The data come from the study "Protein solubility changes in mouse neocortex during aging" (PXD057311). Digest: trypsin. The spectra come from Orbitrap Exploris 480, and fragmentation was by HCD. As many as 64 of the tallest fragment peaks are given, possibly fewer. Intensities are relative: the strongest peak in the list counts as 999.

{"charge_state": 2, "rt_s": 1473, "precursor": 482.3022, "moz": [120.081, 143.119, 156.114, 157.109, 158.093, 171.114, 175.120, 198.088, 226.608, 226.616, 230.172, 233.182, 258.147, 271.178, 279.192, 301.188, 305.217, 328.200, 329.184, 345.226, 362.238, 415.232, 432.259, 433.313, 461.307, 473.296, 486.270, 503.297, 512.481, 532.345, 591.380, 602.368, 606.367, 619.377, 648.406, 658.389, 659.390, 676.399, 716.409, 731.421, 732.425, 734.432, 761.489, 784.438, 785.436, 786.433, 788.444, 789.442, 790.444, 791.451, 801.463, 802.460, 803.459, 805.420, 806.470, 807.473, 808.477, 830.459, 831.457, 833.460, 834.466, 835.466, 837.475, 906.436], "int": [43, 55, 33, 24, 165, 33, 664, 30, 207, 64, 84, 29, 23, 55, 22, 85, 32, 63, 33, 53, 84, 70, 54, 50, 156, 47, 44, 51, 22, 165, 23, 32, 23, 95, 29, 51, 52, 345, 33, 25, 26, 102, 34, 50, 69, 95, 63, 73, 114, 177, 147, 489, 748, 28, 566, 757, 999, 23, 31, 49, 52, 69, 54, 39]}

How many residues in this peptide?
Length: 7 residues.

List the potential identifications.
(+304.21)-GVASGLR, almost certain, 99%

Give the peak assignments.
175.12 (y1); 345.23 (y3); 432.26 (y4); 503.30 (y5); 602.37 (y6); 362.24 (b1); 461.31 (b2); 532.35 (b3); 619.38 (b4); 676.40 (b5); 157.11 (y1-H2O); 158.09 (y1-NH3); 271.18 (y2-NH3); 328.20 (y3-NH3); 415.23 (y4-NH3); 486.27 (y5-NH3); 658.39 (b5-H2O); 433.31 (a2); 591.38 (a4); 648.41 (a5); 473.30 (parent-H2O 2+); 258.15 (internal VAS); 329.18 (internal ASGL); 305.22 (intact tag)